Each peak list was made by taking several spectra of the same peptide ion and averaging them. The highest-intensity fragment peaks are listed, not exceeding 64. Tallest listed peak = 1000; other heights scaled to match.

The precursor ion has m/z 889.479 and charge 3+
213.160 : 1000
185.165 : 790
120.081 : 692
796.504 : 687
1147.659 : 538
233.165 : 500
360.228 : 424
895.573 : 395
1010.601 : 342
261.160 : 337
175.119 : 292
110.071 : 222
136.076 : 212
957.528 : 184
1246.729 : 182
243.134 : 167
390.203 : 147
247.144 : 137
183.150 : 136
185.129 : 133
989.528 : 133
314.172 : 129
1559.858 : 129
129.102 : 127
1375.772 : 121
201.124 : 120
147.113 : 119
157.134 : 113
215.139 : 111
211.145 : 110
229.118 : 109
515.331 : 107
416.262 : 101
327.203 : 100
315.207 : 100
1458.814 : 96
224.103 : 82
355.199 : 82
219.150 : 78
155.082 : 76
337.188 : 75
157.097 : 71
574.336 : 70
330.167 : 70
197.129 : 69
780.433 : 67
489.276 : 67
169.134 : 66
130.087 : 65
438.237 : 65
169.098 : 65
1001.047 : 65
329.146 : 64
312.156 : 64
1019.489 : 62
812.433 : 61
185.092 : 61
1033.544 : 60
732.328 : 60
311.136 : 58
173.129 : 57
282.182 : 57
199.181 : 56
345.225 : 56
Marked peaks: 175.12 is y1 +R | 345.23 is y3 +AV | 416.26 is y4 +A | 515.33 is y5 +V | 796.50 is y8 +PAI | 895.57 is y9 +V | 1010.60 is y10 +D | 1147.66 is y11 +H | 574.34 is y11++ | 1246.73 is y12 +V | 1375.77 is y13 +E | 812.43 is y15++ +TM[Oxidation] | 989.53 is y19++ | 213.16 is b2 +IV | 360.23 is b3 +F | 1458.81 is y14-CH4SO | 1559.86 is y15-CH4SO | 780.43 is y15-CH4SO++ | 957.53 is y19-CH4SO++ | 185.17 is a2 | 155.08 is int(PG) | 157.10 is int(SP-CO) | 157.13 is int(AI-CO) | 169.10 is int(PA) | 169.13 is int(VP-CO) | 173.13 is int(SI-CO) | 185.09 is int(SP) | 185.13 is int(AI) | 197.13 is int(VP) | 201.12 is int(SI) | 215.14 is int(IT) | 219.15 is int(VF-CO) | 229.12 is int(EV) | 233.17 is int(FL-CO) | 243.13 is int(LE) | 247.14 is int(VF) | 261.16 is int(FL) | 282.18 is int(PAI) | 312.16 is int(DVP) | 329.15 is int(SPGS) | 330.17 is int(LES) | 355.20 is int(PGSI) | 390.20 is int(FLE) | 489.28 is int(VFLE) | 110.07 is imm(H) | 120.08 is imm(F)
Top hit: IVFLESPGSITM[Oxidation]EVHDVPAIVAAVR, 0.99
Modifications: oxidation on M12
Share of listed intensity explained: 85%
Backbone bonds with an ion: 14 of 24
Protein's organism: Escherichia coli

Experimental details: The sample derives from Escherichia coli. Fragmentation mode: HCD.